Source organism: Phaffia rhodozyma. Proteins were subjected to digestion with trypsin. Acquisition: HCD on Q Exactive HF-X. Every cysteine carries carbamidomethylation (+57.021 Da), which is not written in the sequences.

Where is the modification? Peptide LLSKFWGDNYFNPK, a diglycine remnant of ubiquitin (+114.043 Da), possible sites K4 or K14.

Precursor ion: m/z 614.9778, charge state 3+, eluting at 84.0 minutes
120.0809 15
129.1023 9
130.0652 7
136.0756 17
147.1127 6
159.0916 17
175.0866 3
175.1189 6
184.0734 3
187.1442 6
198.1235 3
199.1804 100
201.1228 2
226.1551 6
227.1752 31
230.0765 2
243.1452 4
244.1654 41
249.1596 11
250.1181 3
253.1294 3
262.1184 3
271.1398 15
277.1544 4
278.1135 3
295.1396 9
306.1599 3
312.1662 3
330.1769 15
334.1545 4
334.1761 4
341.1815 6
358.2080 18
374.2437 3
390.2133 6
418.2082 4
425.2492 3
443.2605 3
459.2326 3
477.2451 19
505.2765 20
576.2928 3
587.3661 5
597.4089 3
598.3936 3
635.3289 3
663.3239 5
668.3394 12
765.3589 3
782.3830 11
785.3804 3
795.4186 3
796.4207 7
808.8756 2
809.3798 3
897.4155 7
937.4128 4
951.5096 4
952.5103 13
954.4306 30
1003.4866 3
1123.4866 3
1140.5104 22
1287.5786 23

Take y_2 at 244.1654, y_8 at 954.4306 and y_10 at 1287.5786: this evidence fits K4 and not K14. site: K4 | peptide: LLSK[GG]FWGDNYFNPK.

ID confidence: almost certain
Explained peaks: 147.11 is y_1 | 244.17 is y_2 | 358.21 is y_3 | 505.28 is y_4 | 668.34 is y_5 | 782.38 is y_6 | 897.42 is y_7 | 954.43 is y_8 | 1140.51 is y_9 | 1287.58 is y_10 | 765.36 is y_11^2 | 808.88 is y_12^2 | 227.18 is b_2 | 129.10 is y_1-18 | 226.16 is y_2-18 | 341.18 is y_3-17 | 937.41 is y_8-17 | 1123.49 is y_9-17 | 199.18 is a_2 | 201.12 is internal-LS | 230.08 is internal-DN | 250.12 is internal-NY-28 | 262.12 is internal-FN | 278.11 is internal-NY | 306.16 is internal-FW-28 | 312.17 is internal-SK[GG]-18 | 330.18 is internal-SK[GG] | 334.15 is internal-FW | 390.21 is internal-K[GG]F | 425.25 is internal-LSK[GG]-18 | 443.26 is internal-LSK[GG] | 459.23 is internal-SK[GG]F-18 | 477.25 is internal-SK[GG]F | 576.29 is internal-K[GG]FW | 663.32 is internal-SK[GG]FW | 120.08 is imm. F | 136.08 is imm. Y | 159.09 is imm. W | 809.38 is y_12^2 isotope